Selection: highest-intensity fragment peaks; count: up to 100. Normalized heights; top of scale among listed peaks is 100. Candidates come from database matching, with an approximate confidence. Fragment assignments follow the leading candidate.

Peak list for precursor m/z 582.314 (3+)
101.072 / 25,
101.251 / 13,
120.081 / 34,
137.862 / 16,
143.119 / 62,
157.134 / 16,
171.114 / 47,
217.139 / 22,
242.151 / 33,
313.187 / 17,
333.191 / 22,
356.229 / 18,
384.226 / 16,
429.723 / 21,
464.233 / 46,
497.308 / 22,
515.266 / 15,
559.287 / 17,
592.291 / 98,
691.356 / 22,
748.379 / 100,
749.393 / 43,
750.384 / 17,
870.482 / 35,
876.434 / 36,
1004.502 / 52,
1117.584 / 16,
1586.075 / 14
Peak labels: immonium Q = 101.072 | a(2) = 143.119 | b(2) = 171.114 | b(3) = 242.151 | b(4) = 313.187 | y(3) = 333.191 | a(5) = 356.229 | b(5) = 384.226 | y(8)-H2O++ = 429.723 | y(4) = 464.233 | b(6) = 497.308 | y(11)++ = 559.287 | y(5) = 592.291 | y(6) = 691.356 | y(7) = 748.379 | y(8) = 876.434 | y(10) = 1004.502 | y(11) = 1117.584
Putative peptide: GLAAALMLGAQGVQMGTR
Confidence: confident
Modifications: none; Formula: C73H129N23O22S2; Theoretical neutral mass: 1743.9124 Da; Share of listed intensity explained: 75%; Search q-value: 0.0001; From protein: Probable nitronate monooxygenase (SAMN02745219_01236, A0A1M6EL38); Location: 157-174; Order not shown by the fragments: G1-L2, G9-A10, G16-R18

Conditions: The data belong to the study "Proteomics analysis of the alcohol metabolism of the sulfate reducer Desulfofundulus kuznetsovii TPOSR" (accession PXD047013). The sample derives from Desulfofundulus sp. TPOSR. Recorded for this sample: strain: TPOSR (DSM 110707); genome: GCF_011393055.1; material: cells; treatment: lactate (20 mM) as electron donor; time: mid-exponential phase. Proteolysis was carried out with trypsin. Run on Orbitrap Exploris 480, fragmented with HCD.